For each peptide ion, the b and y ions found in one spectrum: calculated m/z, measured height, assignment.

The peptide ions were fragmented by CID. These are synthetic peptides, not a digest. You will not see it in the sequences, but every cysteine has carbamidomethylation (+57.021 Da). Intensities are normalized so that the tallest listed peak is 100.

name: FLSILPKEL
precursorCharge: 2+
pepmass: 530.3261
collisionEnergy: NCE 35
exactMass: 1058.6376
mz: [261.160, 300.192, 348.192, 389.239, 400.250, 456.792, 461.276, 464.779, 486.292, 574.360, 599.376, 671.413, 712.460, 799.508, 912.576, 928.550]
intensity: [36, 2, 12, 3, 4, 2, 9, 6, 74, 24, 40, 1, 15, 100, 1, 10]
assignment: ["b2", "y5++", "b3", "y3", "y7++", "y8++", "b4", "b8++", "y4", "b5", "y5", "b6", "y6", "b7", "y8", "b8"]

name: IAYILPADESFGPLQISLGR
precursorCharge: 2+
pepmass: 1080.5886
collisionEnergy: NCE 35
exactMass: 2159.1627
mz: [345.224, 348.192, 432.257, 461.276, 545.341, 574.360, 673.399, 742.450, 793.912, 850.454, 857.477, 883.536, 906.996, 940.557, 986.519, 988.528, 1087.626, 1174.658, 1220.620, 1277.641, 1303.700, 1418.727, 1487.778, 1489.765, 1586.817, 1615.837, 1699.901, 1728.921, 1929.037, 1986.058]
intensity: [1, 6, 6, 16, 5, 16, 3, 1, 24, 18, 2, 8, 3, 18, 5, 9, 4, 7, 6, 5, 4, 6, 2, 3, 100, 5, 10, 7, 3, 1]
assignment: ["y3", "b3", "y4", "b4", "y5", "b5", "y6", "b7", "y15++", "y16++", "b8", "y8", "y17++", "y9", "b9", "y18++", "y10", "y11", "b11", "b12", "y12", "y13", "b14", "y14", "y15", "b15", "y16", "b16", "b18", "b19"]

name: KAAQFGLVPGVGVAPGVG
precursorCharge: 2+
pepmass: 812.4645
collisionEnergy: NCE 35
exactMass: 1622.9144
mz: [271.176, 329.182, 399.235, 400.219, 499.287, 546.303, 556.309, 603.325, 612.859, 648.377, 655.377, 696.904, 712.399, 716.409, 725.414, 774.948, 815.477, 908.520, 912.530, 969.552, 1021.604, 1068.620, 1078.625, 1125.641, 1224.710, 1225.694, 1295.747]
intensity: [1, 59, 3, 23, 2, 4, 7, 2, 3, 9, 3, 4, 4, 31, 12, 54, 3, 29, 3, 7, 2, 38, 3, 3, 26, 23, 100]
assignment: ["b3", "y4", "b4", "y5", "y6", "b5", "y7", "b6", "b13++", "b14++", "y8", "b15++", "y9", "b7", "b16++", "b17++", "b8", "y11", "b9", "b10", "y12", "b11", "y13", "b12", "b13", "y14", "b14"]

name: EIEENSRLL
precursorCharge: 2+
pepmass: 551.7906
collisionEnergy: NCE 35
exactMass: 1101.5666
mz: [243.134, 244.663, 245.186, 366.206, 372.177, 401.287, 429.701, 430.727, 486.243, 487.269, 488.319, 501.219, 602.362, 615.262, 702.294, 731.405, 858.395, 860.447, 971.479, 973.531]
intensity: [27, 6, 52, 5, 11, 39, 16, 47, 92, 2, 72, 11, 100, 5, 3, 69, 39, 83, 19, 2]
assignment: ["b2", "y4++", "y2", "y6++", "b3", "y3", "b7++", "y7++", "b8++", "y8++", "y4", "b4", "y5", "b5", "b6", "y6", "b7", "y7", "b8", "y8"]

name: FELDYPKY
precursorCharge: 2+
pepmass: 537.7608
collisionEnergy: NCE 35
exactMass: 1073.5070
mz: [182.081, 277.118, 310.176, 343.163, 390.202, 399.705, 407.229, 447.224, 464.227, 505.229, 570.292, 668.293, 685.319, 765.345, 798.403, 893.440, 927.446]
intensity: [8, 46, 5, 50, 10, 13, 24, 5, 40, 11, 18, 14, 54, 3, 100, 6, 13]
assignment: ["y1", "b2", "y2", "y5++", "b3", "y6++", "y3", "b7++", "y7++", "b4", "y4", "b5", "y5", "b6", "y6", "b7", "y7"]

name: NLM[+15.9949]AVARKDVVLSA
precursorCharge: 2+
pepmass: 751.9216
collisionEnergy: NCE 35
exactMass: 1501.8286
mz: [228.134, 290.171, 375.170, 389.239, 444.269, 446.207, 450.758, 488.308, 508.271, 529.322, 545.275, 557.805, 564.840, 603.335, 607.340, 616.312, 638.358, 663.882, 694.900, 707.398, 731.430, 772.413, 887.531, 900.508, 958.568, 1015.535, 1057.636, 1114.604, 1128.674, 1213.672, 1275.709]
intensity: [6, 7, 20, 3, 2, 21, 3, 3, 16, 3, 22, 23, 14, 8, 45, 15, 22, 90, 16, 100, 13, 15, 12, 19, 20, 20, 8, 24, 14, 14, 3]
assignment: ["b2", "y3", "b3", "y4", "y8++", "b4", "b8++", "y5", "b9++", "y10++", "b5", "b10++", "y11++", "y6", "b11++", "b6", "y12++", "b12++", "y13++", "b13++", "y7", "b7", "y8", "b8", "y9", "b9", "y10", "b10", "y11", "b11", "y12"]

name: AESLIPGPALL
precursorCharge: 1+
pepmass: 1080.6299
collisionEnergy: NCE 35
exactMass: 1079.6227
mz: [413.276, 567.350, 680.434, 836.451, 949.535]
intensity: [2, 100, 6, 5, 16]
assignment: ["y4", "y6", "y7", "b9", "b10"]

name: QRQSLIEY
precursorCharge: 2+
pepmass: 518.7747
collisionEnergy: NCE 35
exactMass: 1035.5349
mz: [182.081, 285.167, 307.174, 311.124, 363.716, 413.226, 424.208, 428.238, 500.258, 537.292, 613.342, 624.324, 726.426, 752.383, 855.468]
intensity: [26, 4, 1, 24, 12, 3, 15, 93, 10, 1, 31, 1, 100, 3, 38]
assignment: ["y1", "b2", "b5++", "y2", "b6++", "b3", "y3", "b7++", "b4", "y4", "b5", "y5", "b6", "y6", "b7"]

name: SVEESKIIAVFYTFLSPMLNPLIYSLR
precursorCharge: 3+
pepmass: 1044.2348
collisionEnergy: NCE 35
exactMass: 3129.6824
mz: [375.235, 387.206, 431.263, 445.193, 479.266, 488.285, 528.800, 532.225, 538.298, 544.827, 602.335, 610.347, 651.382, 658.873, 660.320, 683.866, 702.389, 734.390, 758.931, 764.466, 773.404, 807.924, 832.466, 861.519, 864.466, 882.990, 886.488, 907.982, 956.509, 957.525, 964.521, 975.562, 1022.029, 1056.594, 1078.571, 1087.590, 1088.646, 1123.108, 1135.593, 1179.650, 1184.119, 1203.662, 1219.687, 1236.192, 1240.661, 1297.203, 1316.740, 1343.756, 1366.725, 1378.735, 1403.771, 1408.277, 1422.251, 1467.773, 1478.793, 1516.856, 1522.333, 1614.841, 1727.925, 1814.958, 1928.035]
intensity: [4, 2, 2, 2, 3, 1, 1, 1, 22, 2, 5, 3, 8, 13, 5, 4, 12, 5, 4, 3, 4, 7, 7, 36, 14, 3, 14, 44, 10, 14, 4, 33, 30, 32, 12, 2, 11, 4, 15, 2, 3, 16, 7, 1, 8, 26, 100, 2, 5, 14, 35, 2, 2, 4, 2, 8, 4, 4, 5, 4, 1]
assignment: ["y3", "b7++", "y7++", "b4", "b9++", "y8++", "b10++", "b5", "y4", "y9++", "b11++", "y10++", "y5", "y11++", "b6", "b12++", "y12++", "b13++", "y13++", "y6", "b7", "b14++", "y14++", "y7", "b15++", "y15++", "b8", "b16++", "b17++", "b9", "y16++", "y8", "b18++", "b10", "b19++", "y18++", "y9", "y19++", "b20++", "y20++", "b21++", "b11", "y10", "y21++", "b22++", "b23++", "y11", "y23++", "b12", "b24++", "y12", "y24++", "b25++", "b13", "b26++", "y13", "y26++", "b14", "b15", "b16", "y16"]

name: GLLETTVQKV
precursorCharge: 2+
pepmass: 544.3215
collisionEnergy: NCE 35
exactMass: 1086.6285
mz: [171.113, 246.181, 284.197, 374.240, 413.239, 459.269, 473.308, 485.782, 514.287, 515.811, 574.356, 615.335, 675.404, 714.403, 804.446, 842.462, 917.530, 970.557]
intensity: [4, 33, 18, 16, 38, 51, 14, 100, 18, 4, 16, 16, 32, 24, 34, 50, 14, 21]
assignment: ["b2", "y2", "b3", "y3", "b4", "y8++", "y4", "b9++", "b5", "y9++", "y5", "b6", "y6", "b7", "y7", "b8", "y8", "b9"]

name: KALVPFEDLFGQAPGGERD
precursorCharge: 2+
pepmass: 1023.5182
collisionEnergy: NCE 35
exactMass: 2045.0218
mz: [412.292, 533.231, 630.284, 631.294, 656.413, 701.321, 785.456, 817.876, 829.380, 867.410, 886.401, 900.483, 956.999, 959.471, 1013.567, 1033.470, 1146.554, 1160.635, 1217.656, 1261.581, 1345.715, 1390.623, 1416.752, 1537.692, 1634.745, 1733.813, 1756.891]
intensity: [27, 2, 37, 10, 1, 17, 6, 16, 3, 5, 22, 16, 9, 2, 3, 11, 23, 9, 3, 11, 8, 4, 18, 3, 100, 5, 1]
assignment: ["b4", "y5", "y6", "y12++", "b6", "y7", "b7", "y15++", "y8", "y16++", "y9", "b8", "b18++", "y18++", "b9", "y10", "y11", "b10", "b11", "y12", "b12", "y13", "b13", "y14", "y15", "y16", "b17"]

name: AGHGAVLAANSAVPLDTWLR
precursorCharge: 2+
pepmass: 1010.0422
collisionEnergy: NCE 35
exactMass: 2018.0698
mz: [394.183, 474.282, 475.246, 493.252, 575.330, 606.336, 677.373, 690.357, 748.410, 803.441, 862.453, 900.494, 946.013, 949.485, 974.524, 999.562, 1020.522, 1070.599, 1119.591, 1157.631, 1271.674, 1329.727, 1342.711, 1413.749, 1444.754, 1526.833, 1625.901, 1753.960, 1844.965]
intensity: [2, 1, 2, 6, 10, 8, 11, 3, 12, 2, 8, 100, 13, 7, 1, 8, 8, 9, 76, 11, 16, 3, 19, 17, 4, 12, 4, 3, 2]
assignment: ["b5", "y3", "b11++", "b6", "y4", "b7", "b8", "y5", "b9", "y6", "b10", "y7", "y18++", "b11", "y19++", "y8", "b12", "y9", "b13", "y10", "y11", "b15", "y12", "y13", "b16", "y14", "y15", "y17", "b19"]

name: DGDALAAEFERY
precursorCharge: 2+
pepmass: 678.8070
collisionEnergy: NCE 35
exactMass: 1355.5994
mz: [288.083, 338.182, 359.120, 467.225, 472.204, 499.751, 543.241, 588.270, 614.278, 743.321, 814.373, 885.410, 890.389, 998.494, 1019.432, 1069.531, 1175.533]
intensity: [8, 11, 12, 14, 28, 1, 30, 100, 54, 55, 59, 79, 11, 17, 12, 4, 13]
assignment: ["b3", "y2", "b4", "y3", "b5", "y8++", "b6", "b11++", "b7", "b8", "y6", "y7", "b9", "y8", "b10", "y9", "b11"]